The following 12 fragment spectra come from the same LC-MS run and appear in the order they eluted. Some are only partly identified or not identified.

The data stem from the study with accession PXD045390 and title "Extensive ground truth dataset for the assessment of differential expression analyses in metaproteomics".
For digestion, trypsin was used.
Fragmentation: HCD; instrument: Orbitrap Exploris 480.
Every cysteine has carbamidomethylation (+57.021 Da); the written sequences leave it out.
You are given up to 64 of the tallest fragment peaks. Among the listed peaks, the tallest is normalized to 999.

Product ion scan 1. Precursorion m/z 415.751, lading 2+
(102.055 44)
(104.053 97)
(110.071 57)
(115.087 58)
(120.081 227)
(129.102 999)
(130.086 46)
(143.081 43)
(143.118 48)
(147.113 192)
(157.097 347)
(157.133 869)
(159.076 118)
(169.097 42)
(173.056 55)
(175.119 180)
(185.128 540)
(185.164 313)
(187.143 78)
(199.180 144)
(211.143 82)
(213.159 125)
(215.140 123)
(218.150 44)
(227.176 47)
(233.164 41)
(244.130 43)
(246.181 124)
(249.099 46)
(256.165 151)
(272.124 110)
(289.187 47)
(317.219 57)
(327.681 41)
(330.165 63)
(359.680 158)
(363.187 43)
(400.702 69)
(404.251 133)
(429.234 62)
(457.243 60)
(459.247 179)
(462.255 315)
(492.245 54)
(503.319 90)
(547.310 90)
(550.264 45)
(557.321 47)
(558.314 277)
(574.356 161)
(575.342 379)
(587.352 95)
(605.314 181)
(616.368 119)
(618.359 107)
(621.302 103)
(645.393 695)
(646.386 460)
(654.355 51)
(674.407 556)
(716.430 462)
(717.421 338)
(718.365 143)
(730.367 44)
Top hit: GVVLSEVK - 0.80
Assignments:
129.10 → a(2)
674.41 → y(6)
575.34 → y(5)
157.10 → b(2)
462.26 → y(4)
558.31 → y(5)-NH3
147.11 → y(1)
256.17 → b(3)
246.18 → y(2)
330.17 → int. LSE
429.23 → int. VLSE
130.09 → y(1)-NH3
102.06 → immonium E

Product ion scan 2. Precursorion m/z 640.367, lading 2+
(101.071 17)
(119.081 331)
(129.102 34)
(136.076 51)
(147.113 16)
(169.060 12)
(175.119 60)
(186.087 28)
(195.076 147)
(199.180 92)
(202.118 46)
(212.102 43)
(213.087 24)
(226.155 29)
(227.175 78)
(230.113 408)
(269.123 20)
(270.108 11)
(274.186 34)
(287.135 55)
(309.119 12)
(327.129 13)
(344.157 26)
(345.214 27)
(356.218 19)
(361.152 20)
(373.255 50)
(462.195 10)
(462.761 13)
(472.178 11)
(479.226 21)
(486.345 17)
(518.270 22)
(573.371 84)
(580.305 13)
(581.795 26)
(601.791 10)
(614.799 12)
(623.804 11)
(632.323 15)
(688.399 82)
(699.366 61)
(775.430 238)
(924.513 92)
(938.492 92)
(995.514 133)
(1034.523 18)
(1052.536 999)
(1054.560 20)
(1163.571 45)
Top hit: no confident match
Part of the spectrum fits: TQGGYSDSIVVR, 2+, precursor 641.33. Ions: y(1) 175.12, b(2) 230.11, y(2) 274.19, b(3) 287.14, b(4) 344.16, y(3) 373.26, y(5) 573.37, y(6) 688.40, y(7) 775.43, y(8) 938.49, y(9) 995.51, y(10) 1052.54

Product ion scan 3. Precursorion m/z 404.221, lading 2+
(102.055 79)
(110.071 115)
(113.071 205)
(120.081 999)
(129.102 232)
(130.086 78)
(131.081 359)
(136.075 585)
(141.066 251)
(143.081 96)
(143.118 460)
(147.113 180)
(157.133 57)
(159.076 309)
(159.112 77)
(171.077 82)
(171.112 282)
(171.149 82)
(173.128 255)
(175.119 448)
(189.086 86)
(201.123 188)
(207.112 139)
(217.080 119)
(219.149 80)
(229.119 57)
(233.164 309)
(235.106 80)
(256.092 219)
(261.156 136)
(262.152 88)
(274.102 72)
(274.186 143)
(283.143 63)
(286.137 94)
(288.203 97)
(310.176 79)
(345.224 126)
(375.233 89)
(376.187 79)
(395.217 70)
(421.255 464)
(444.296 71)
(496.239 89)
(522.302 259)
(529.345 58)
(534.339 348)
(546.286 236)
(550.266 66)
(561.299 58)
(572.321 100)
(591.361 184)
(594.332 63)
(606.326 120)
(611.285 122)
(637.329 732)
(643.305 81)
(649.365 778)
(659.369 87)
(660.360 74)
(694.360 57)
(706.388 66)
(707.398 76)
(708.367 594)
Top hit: VADFLSR - 0.90
Mods: none | Calculated mass: 806.4287 Da | Cleavages seen: 6 of 6 | Order taken from the database: none
Assignments:
120.08 → immonium F
637.33 → y(5)
708.37 → y(6)
143.12 → a(2)
175.12 → y(1)
171.11 → b(2)
522.30 → y(4)
546.29 → b(5)
286.14 → b(3)
375.23 → y(3)
262.15 → y(2)
376.19 → int. DFL
395.22 → parent-H2O^2
Likely interfering peptide: GTDLFVR, 2+, precursor 404.22. Ions: b(2) 159.08, b(3) 274.10, y(2) 274.19, y(3) 421.26, y(4) 534.34, y(5) 649.37

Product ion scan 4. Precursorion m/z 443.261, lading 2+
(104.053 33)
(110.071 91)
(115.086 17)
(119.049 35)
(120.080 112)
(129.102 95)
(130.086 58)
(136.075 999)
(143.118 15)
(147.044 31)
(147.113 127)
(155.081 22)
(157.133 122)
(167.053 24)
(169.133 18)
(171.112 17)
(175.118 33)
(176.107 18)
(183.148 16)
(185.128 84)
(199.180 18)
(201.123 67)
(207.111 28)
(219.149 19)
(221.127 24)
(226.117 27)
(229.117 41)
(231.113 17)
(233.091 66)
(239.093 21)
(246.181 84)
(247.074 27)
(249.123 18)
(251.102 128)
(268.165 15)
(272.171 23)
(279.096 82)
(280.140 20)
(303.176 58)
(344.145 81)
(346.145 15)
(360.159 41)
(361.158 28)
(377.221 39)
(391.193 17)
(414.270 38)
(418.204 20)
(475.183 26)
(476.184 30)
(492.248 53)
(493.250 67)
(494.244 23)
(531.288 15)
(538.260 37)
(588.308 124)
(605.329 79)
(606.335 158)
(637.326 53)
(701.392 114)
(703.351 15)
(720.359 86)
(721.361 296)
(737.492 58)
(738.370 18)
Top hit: ALLGIDQR - 0.90
Mods: none | Calculated mass: 884.5080 Da | Cleavages seen: 6 of 7 | Order taken from the database: A1-L2
Assignments:
588.31 → y(5)
157.13 → a(2)
701.39 → y(6)
185.13 → b(2)
303.18 → y(2)
175.12 → y(1)
418.20 → y(3)
531.29 → y(4)
Likely interfering peptide: YDIDMVK, 2+, precursor 442.21. Ions: y(1) 147.11, y(2) 246.18, b(2) 279.10, y(3) 377.22, y(4) 492.25, y(5) 605.33, y(6) 720.36

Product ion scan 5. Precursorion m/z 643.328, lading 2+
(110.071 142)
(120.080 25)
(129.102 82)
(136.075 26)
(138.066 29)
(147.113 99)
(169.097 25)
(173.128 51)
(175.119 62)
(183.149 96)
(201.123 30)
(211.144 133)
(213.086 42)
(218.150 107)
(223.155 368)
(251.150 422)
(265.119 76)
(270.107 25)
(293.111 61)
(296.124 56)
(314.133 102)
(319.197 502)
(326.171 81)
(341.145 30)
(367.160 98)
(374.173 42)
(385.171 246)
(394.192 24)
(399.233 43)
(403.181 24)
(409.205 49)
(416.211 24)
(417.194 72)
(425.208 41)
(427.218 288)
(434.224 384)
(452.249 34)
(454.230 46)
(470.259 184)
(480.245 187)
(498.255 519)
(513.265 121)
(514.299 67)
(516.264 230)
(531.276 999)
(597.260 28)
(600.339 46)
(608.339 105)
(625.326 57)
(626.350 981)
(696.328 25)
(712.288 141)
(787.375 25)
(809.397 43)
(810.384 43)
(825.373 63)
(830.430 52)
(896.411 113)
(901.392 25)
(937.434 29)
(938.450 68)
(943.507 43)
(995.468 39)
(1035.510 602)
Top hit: HLPELGESFTR - 0.45
Assignments:
1035.51 → y(9)
251.15 → b(2)
223.16 → a(2)
110.07 → immonium H
938.45 → y(8)
175.12 → y(1)
120.08 → immonium F
696.33 → y(6)

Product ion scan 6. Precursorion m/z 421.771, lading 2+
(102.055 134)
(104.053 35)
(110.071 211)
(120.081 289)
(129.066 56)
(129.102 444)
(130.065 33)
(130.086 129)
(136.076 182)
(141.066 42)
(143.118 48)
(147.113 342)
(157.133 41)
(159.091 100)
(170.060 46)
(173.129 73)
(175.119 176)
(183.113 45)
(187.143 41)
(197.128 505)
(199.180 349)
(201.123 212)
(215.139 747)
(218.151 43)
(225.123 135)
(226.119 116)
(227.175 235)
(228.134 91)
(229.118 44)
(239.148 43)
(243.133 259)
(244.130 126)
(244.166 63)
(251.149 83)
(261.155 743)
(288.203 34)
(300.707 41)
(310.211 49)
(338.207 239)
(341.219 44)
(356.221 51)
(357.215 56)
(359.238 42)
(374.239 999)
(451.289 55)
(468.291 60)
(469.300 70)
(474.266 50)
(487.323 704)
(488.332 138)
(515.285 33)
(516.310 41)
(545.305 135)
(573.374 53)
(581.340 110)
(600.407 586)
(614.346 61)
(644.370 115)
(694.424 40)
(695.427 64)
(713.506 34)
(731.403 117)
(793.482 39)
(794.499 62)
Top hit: ELLIINK - 0.25 / ELIIINK - 0.25 / ELILLNK - 0.25
Assignments (first sequence):
374.24 → y(3)
215.14 → a(2)
261.16 → y(2)
487.32 → y(4)
600.41 → y(5)
129.10 → y(1)-H2O
199.18 → int. LL-CO
147.11 → y(1)
243.13 → b(2)
338.21 → b(3)-H2O
227.18 → int. LL
225.12 → b(2)-H2O
102.06 → a(1)
130.09 → y(1)-NH3
244.13 → y(2)-NH3
228.13 → int. IN
469.30 → b(4)
244.17 → y(4)^2
357.22 → y(3)-NH3
451.29 → b(4)-H2O
356.22 → b(3)
341.22 → int. IIN
300.71 → y(5)^2

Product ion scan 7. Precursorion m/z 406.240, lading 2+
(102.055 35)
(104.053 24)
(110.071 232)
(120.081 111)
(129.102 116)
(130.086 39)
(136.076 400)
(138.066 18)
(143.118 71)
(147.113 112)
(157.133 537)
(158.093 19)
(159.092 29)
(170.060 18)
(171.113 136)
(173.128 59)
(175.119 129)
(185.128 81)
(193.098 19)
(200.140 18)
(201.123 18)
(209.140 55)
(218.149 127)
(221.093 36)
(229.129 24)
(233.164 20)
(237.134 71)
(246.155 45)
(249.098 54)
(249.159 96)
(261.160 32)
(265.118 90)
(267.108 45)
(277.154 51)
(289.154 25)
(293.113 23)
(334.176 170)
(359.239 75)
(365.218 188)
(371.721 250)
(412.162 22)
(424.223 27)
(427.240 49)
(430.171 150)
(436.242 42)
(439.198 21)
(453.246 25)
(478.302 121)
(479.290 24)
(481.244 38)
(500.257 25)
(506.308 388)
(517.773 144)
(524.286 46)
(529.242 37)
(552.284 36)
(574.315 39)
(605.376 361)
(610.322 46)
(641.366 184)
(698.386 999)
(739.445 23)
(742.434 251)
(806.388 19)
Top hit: IGYLFAK - 0.95
Mods: none | Calculated mass: 810.4640 Da | Cleavages seen: 6 of 6 | Order taken from the database: none
Assignments:
698.39 → y(6)
136.08 → immonium Y
365.22 → y(3)
641.37 → y(5)
334.18 → b(3)
171.11 → b(2)
218.15 → y(2)
478.30 → y(4)
129.10 → y(1)-H2O
147.11 → y(1)
120.08 → immonium F
143.12 → a(2)
130.09 → y(1)-NH3
481.24 → int. GYLF
424.22 → int. YLF
200.14 → y(2)-H2O
201.12 → y(2)-NH3
Likely interfering peptide: ALYEHVFLAR, 3+, precursor 406.89. Ions: y(1) 175.12, b(2) 185.13, y(2) 246.16, y(3) 359.24, y(4) 506.31, y(5) 605.38, y(6) 742.43

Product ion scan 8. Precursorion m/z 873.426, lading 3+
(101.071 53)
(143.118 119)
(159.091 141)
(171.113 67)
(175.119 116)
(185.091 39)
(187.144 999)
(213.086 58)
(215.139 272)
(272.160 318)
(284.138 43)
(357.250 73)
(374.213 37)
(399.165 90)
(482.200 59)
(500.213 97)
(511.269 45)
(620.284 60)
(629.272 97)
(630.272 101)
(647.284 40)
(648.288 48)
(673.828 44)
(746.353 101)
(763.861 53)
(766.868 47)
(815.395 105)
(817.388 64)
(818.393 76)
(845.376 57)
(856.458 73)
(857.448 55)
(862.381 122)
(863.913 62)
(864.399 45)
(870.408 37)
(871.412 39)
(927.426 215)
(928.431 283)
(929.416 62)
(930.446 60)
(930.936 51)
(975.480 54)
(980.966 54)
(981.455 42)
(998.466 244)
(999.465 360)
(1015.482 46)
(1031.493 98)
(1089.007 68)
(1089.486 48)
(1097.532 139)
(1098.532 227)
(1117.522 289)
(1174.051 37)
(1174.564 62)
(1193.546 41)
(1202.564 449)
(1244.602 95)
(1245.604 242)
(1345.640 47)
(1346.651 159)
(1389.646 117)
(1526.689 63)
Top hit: none found
Part of the spectrum fits: DPWTFVAGTEEHQAR, 2+, precursor 872.41. Ions: y(1) 175.12, b(2) 213.09, y(3) 374.21, b(3) 399.17, b(4) 500.21, b(5) 647.28, b(6) 746.35, b(7) 817.39, y(7) 870.41, y(8) 927.43, y(9) 998.47, y(10) 1097.53, y(11) 1244.60

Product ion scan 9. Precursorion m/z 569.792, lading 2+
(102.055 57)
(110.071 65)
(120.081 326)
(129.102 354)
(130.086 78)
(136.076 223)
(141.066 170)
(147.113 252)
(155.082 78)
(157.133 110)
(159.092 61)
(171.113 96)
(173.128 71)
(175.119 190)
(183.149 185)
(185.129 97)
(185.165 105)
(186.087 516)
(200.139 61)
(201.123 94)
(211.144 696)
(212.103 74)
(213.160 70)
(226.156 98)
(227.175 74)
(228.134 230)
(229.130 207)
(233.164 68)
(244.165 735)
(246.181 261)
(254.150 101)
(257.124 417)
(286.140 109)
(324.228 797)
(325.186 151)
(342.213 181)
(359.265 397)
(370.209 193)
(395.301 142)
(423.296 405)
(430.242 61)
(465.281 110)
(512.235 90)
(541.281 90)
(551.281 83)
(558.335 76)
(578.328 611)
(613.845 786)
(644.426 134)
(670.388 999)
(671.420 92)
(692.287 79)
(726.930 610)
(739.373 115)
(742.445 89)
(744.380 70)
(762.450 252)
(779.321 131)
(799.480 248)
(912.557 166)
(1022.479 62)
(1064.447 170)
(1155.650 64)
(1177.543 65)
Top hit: unknown

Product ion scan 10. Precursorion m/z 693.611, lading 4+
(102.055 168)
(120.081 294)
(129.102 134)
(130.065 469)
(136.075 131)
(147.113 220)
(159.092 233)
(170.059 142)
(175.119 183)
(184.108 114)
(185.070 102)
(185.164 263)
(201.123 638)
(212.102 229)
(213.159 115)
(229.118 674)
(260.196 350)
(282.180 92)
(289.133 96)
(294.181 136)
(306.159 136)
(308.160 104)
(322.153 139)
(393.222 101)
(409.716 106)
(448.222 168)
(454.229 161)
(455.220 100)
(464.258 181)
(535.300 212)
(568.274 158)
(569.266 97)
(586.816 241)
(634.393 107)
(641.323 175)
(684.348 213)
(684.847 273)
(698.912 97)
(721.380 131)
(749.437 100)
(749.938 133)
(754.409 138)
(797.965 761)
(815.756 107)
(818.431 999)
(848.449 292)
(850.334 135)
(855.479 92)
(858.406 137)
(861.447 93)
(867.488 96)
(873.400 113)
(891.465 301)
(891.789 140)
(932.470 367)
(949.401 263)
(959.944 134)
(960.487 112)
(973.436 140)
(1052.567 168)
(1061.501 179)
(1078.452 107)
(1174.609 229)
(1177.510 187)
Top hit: VEVSDRGDGFDPTEVRPTSLGLVGLR - 0.90
Mods: none | Calculated mass: 2770.4250 Da | Cleavages seen: 8 of 25 | Order taken from the database: V3-F10, V15-L25
Assignments:
797.97 → y(15)^2
229.12 → b(2)
201.12 → a(2)
891.47 → y(25)^3
120.08 → immonium F
848.45 → y(24)^3
1177.51 → b(11)
175.12 → y(1)
102.06 → immonium E
749.94 → y(14)^2 M+1
634.39 → y(12)^2
749.44 → y(14)^2
698.91 → y(13)^2
855.48 → y(16)^2

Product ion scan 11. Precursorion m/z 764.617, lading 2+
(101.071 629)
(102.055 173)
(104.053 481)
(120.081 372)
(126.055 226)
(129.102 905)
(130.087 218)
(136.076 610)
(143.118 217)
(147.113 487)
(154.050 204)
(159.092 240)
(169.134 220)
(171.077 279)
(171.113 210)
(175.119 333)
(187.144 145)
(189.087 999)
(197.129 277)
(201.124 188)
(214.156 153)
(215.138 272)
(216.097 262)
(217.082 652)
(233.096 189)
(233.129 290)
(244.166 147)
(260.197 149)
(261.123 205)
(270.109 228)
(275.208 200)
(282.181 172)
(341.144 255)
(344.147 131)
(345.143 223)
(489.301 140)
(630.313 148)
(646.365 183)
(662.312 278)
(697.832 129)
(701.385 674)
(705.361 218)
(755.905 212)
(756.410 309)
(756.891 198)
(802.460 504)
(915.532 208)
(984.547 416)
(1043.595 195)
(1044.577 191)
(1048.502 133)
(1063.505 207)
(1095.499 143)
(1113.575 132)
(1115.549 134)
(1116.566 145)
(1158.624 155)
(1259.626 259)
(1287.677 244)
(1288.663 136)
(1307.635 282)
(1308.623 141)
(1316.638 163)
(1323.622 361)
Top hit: no confident match
Part of the spectrum fits: SEQSWDGLKDGILTMAPYTNM(ox)PDDVKK, 4+, precursor 764.62. Ions: y(1) 147.11, b(2) 217.08, y(2) 275.21, b(3) 345.14, y(4) 489.30, y(6) 701.39, y(9) 1063.51, y(11) 1323.62

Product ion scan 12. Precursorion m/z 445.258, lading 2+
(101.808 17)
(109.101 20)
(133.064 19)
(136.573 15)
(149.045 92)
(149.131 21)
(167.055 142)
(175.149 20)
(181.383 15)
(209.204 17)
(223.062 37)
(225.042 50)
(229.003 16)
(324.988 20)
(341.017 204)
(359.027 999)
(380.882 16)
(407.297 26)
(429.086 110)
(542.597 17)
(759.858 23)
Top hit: no confident match